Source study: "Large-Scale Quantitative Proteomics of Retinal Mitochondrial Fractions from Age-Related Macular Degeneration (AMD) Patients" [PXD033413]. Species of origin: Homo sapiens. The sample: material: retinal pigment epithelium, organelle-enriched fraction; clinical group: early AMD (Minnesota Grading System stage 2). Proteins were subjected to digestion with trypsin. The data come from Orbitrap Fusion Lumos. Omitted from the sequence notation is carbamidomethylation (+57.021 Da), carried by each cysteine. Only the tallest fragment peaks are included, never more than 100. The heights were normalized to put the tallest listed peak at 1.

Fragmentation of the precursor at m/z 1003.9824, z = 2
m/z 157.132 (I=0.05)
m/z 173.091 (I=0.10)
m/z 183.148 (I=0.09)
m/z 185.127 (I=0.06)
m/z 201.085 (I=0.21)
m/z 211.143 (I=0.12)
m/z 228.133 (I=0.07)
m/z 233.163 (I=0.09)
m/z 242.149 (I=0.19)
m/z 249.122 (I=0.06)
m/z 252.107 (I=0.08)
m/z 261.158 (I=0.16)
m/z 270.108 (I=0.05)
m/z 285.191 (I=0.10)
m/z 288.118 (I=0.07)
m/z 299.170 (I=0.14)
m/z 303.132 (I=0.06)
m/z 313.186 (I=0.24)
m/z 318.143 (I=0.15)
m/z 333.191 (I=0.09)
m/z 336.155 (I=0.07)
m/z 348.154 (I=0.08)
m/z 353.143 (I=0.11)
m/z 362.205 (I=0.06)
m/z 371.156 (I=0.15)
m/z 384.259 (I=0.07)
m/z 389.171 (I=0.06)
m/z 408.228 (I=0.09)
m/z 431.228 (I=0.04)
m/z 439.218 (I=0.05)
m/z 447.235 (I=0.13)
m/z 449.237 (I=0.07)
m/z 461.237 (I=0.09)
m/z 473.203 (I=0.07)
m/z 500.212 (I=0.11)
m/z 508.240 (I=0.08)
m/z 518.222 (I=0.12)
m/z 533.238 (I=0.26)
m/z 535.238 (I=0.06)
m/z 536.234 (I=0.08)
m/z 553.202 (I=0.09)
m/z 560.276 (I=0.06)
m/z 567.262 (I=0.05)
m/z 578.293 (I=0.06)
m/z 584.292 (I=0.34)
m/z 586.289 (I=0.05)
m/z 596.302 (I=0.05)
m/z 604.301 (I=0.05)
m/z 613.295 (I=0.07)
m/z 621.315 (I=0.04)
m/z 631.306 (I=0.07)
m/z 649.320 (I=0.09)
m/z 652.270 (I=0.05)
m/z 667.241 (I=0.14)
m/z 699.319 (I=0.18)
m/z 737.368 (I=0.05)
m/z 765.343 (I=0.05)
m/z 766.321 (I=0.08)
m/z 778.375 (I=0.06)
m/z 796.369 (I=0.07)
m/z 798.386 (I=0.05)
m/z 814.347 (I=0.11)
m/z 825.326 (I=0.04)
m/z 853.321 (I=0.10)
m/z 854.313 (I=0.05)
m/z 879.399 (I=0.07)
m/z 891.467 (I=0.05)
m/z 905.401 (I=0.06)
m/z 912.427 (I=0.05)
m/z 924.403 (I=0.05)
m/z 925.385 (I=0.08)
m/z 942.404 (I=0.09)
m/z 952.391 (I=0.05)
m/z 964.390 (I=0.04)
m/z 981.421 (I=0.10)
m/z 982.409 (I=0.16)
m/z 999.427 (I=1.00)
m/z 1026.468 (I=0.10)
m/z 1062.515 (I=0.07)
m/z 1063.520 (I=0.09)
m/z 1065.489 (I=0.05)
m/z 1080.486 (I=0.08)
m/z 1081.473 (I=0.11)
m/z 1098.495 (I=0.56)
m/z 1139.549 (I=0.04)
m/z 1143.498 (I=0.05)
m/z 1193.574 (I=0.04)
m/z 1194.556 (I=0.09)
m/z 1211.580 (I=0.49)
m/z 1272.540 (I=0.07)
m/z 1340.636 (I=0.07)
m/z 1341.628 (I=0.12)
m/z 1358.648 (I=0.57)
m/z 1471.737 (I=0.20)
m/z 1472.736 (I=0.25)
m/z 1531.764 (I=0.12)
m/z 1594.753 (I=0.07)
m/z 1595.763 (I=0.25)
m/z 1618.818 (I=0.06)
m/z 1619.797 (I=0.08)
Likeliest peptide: AESTFLFLVGQDDHNWK (99%)
Formula: C92H131N23O28; Monoisotopic mass: 2005.9534 Da; Intensity explained: 62%; Backbone bonds with an ion: 14 of 16; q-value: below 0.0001
Fragment assignments: 173.091 = a(2) | 201.085 = b(2) | 233.163 = internal-FL-CO | 249.122 = internal-TF | 252.107 = internal-HN | 261.158 = internal-FL | 270.108 = b(3)-H2O | 288.118 = b(3) | 318.143 = internal-STF-H2O | 333.191 = y(2) | 336.155 = internal-STF | 362.205 = internal-TFL | 371.156 = b(4)-H2O | 389.171 = b(4) | 408.228 = internal-FLF | 447.235 = y(3) | 449.237 = internal-STFL | 500.212 = y(8)²⁺ | 508.240 = a(5) | 518.222 = b(5)-H2O | 536.234 = b(5) | 567.262 = y(4)-NH3 | 584.292 = y(4) | 631.306 = b(6)-H2O | 649.320 = b(6) | 699.319 = y(5) | 778.375 = b(7)-H2O | 814.347 = y(6) | 891.467 = b(8)-H2O | 924.403 = y(7)-H2O | 925.385 = y(7)-NH3 | 942.404 = y(7) | 981.421 = y(8)-H2O | 982.409 = y(8)-NH3 | 999.427 = y(8) | 1080.486 = y(9)-H2O | 1081.473 = y(9)-NH3 | 1098.495 = y(9) | 1193.574 = y(10)-H2O | 1194.556 = y(10)-NH3 | 1211.580 = y(10) | 1340.636 = y(11)-H2O | 1341.628 = y(11)-NH3 | 1358.648 = y(11) | 1471.737 = y(12) | 1472.736 = y(12)+i